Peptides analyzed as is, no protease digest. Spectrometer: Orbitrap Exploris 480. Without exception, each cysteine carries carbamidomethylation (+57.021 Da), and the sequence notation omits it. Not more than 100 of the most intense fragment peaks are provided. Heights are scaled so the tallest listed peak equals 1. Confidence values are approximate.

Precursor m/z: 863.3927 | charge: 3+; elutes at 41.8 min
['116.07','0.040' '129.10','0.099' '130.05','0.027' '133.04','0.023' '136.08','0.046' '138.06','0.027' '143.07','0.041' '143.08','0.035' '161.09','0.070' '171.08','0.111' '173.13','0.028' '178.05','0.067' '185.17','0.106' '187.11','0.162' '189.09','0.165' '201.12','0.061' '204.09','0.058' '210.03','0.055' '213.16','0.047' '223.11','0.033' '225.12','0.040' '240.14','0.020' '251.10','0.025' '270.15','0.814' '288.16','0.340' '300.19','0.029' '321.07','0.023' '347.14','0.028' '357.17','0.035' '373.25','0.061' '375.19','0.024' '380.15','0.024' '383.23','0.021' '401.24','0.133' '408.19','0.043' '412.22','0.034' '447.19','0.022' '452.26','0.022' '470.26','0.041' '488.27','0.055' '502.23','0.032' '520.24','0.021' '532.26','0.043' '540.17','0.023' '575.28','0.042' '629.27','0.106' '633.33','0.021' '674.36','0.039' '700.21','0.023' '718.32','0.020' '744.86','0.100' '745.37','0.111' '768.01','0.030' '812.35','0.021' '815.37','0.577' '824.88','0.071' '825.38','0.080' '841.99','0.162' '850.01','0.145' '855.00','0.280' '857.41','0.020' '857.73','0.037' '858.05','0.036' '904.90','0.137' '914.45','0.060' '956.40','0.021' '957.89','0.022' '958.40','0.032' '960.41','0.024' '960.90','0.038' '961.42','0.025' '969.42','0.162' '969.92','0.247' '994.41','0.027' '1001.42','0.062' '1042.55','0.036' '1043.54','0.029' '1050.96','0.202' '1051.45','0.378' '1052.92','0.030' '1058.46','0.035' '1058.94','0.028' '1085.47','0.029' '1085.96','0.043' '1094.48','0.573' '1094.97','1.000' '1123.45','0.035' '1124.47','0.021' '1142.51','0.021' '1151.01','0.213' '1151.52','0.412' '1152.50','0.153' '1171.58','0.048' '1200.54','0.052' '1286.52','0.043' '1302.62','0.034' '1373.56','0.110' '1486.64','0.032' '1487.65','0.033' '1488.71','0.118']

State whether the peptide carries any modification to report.
No reportable modification.

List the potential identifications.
{"STVISYECCPGYEKVPGEKGCPA": 0.99}

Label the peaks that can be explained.
270.15 (b3-H2O), 815.37 (y8), 1094.48 (y19 2+), 1151.52 (y20 2+ isotope), 1051.45 (y18 2+ isotope), 288.16 (b3), 969.92 (y17 2+ isotope), 1151.01 (y20 2+), 1050.96 (y18 2+), 189.09 (b2), 187.11 (y2), 969.42 (y17 2+), 904.90 (y16 2+), 401.24 (b4), 1488.71 (y14), 171.08 (b2-H2O), 745.37 (y14 2+ isotope), 185.17 (internal VI-CO), 629.27 (internal PGEKGC), 744.86 (y14 2+), 825.38 (y15 2+ isotope), 824.88 (y15 2+), 161.09 (a2), 201.12 (internal TV), 373.25 (a4), 914.45 (y9), 488.27 (b5), 1200.54 (y21 2+), 1171.58 (y11), 213.16 (internal VI), 136.08 (immonium Y), 532.26 (y5), 1085.96 (y19-NH3 2+), 408.19 (y8 2+), 575.28 (internal PGYEK), 470.26 (b5-H2O), 674.36 (internal PGYEKV), 960.90 (y17-NH3 2+), 1042.55 (y10), 412.22 (internal PGEK), 223.11 (internal SY-CO), 1085.47 (y19-H2O 2+), 300.19 (internal VIS), 173.13 (internal TV-CO), 347.14 (y3), 251.10 (internal SY), 960.41 (y17-H2O 2+), 380.15 (internal SYE), 133.04 (immonium C(cam)), 321.07 (internal CC), 447.19 (internal PGYE), 633.33 (b6-H2O), 1142.51 (y20-NH3 2+), 383.23 (b4-H2O), 718.32 (y7)

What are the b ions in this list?
b2, b3, b4 and b5.

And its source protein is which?
Transforming growth factor-beta-induced protein ig-h3 (TGFBI, Q15582), residues 77 to 99.